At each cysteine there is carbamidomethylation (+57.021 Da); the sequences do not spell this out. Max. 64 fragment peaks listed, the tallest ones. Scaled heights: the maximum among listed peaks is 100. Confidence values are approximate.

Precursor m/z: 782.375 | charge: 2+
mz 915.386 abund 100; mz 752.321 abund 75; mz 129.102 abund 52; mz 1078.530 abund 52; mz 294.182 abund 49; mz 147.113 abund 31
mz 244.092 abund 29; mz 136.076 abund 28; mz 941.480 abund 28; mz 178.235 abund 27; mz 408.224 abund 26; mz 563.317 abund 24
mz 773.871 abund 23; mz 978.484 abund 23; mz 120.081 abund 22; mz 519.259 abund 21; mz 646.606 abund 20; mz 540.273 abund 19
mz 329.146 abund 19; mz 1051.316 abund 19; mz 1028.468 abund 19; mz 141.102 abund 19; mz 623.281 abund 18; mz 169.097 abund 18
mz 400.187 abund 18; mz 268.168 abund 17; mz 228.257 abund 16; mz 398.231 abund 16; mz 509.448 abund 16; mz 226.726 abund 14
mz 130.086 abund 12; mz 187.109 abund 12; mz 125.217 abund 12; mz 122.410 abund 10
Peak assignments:
- 147.113: y1 +K
- 294.182: y2 +F
- 408.224: y3 +N
- 941.480: y7
- 1078.530: y8 +H
- 244.092: b2 +[Formyl]-TN
- 623.281: b5 +LEH
- 752.321: b6 +E
- 915.386: b7 +Y
- 1028.468: b8 +I
- 129.102: y1-H2O
- 130.086: y1-NH3
- 519.259: y4-NH3
- 773.871: p-NH3++
- 120.081: Imm-F
- 136.076: Imm-Y
Best candidate: [Formyl]-TNLEHEYIQNFK (85%)
Chemical formula: C70H102N18O23; Explained intensity: 65%; Backbone bonds with an ion: 9 of 11; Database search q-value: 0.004; Residues whose order the peaks leave open: T1-N2, L3-E4

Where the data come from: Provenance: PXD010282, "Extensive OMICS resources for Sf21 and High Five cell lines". The study's record names Spodoptera frugiperda and Trichoplusia ni. Enzymatic digestion was performed using trypsin. Processing: isotope clusters collapsed and converted to charge 1; other peaks left as measured.